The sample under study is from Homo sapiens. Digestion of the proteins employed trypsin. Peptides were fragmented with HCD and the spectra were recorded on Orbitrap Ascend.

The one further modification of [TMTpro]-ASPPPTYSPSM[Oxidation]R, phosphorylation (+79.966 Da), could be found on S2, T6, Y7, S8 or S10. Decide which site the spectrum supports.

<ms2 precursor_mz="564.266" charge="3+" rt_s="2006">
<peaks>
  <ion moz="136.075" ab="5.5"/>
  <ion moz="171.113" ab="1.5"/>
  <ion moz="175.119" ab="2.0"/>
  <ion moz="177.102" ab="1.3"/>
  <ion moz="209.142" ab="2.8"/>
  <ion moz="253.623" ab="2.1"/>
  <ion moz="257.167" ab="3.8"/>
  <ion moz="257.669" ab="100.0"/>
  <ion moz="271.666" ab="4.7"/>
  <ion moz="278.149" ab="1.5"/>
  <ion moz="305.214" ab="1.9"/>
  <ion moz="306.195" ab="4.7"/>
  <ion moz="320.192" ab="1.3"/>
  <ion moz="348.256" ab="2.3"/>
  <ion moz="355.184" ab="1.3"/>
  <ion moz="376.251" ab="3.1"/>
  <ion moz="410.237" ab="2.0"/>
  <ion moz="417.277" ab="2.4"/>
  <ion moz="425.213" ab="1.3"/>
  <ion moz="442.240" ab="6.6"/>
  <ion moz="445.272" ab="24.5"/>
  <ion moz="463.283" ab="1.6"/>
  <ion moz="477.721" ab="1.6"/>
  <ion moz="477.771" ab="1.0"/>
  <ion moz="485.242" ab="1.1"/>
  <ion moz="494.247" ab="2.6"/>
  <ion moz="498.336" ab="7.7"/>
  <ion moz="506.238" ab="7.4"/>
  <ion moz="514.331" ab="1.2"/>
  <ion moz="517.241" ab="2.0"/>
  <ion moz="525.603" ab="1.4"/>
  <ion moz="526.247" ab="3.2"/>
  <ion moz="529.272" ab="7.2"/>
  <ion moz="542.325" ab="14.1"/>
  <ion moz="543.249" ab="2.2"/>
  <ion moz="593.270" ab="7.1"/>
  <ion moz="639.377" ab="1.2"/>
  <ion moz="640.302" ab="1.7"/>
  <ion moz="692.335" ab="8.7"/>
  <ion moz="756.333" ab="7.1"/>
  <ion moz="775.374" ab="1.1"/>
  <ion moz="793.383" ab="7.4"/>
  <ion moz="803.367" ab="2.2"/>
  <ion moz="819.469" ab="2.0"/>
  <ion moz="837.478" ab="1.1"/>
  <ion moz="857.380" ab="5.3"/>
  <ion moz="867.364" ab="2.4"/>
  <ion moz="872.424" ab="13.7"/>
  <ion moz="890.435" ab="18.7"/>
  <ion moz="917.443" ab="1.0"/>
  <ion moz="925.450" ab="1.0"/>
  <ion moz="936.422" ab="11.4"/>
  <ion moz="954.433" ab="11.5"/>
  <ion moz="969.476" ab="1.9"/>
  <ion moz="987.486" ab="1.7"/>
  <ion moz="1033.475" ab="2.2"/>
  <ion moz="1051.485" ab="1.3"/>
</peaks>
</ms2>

y9++ at 526.247, y7 at 857.380 and y8 at 954.433 will fit S2 but will not fit T6. It is S2, and not Y7, that fits y6 at 756.333, y7 at 857.380 and y8 at 954.433. S2 accounts for y5 at 593.270, y6 at 756.333 and y8 at 954.433, which S8 cannot do. It is on S2, making the peptide [TMTpro]-AS[Phospho]PPPTYSPSM[Oxidation]R.

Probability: 0.99
Ion assignments:
| m/z | ion |
|---|---|
| 445.272 | b2-H3PO4 |
| 890.435 | y8-CH4SO |
| 542.325 | b3-H3PO4 |
| 954.433 | y8 |
| 936.422 | y8-H2O |
| 692.335 | y6-CH4SO |
| 506.238 | y4 |
| 793.383 | y7-CH4SO |
| 529.272 | y5-CH4SO |
| 593.270 | y5 |
| 756.333 | y6 |
| 442.240 | y4-CH4SO |
| 136.075 | imm Y |
| 857.380 | y7 |
| 526.247 | y9++ |
| 376.251 | b1 |
| 494.247 | y9-CH4SO++ |
| 348.256 | a1 |
| 1033.475 | y9-H2O |
| 543.249 | b2 |
| 253.623 | y4++ |
| 175.119 | y1 |
| 517.241 | y9-H2O++ |
| 305.214 | tag ion |
| 987.486 | y9-CH4SO |
| 640.302 | b3 |
| 477.721 | y8++ |
| 1051.485 | y9 |
| 639.377 | b4-H3PO4 |
| 837.478 | b6-H3PO4 |
| 917.443 | b6-H2O |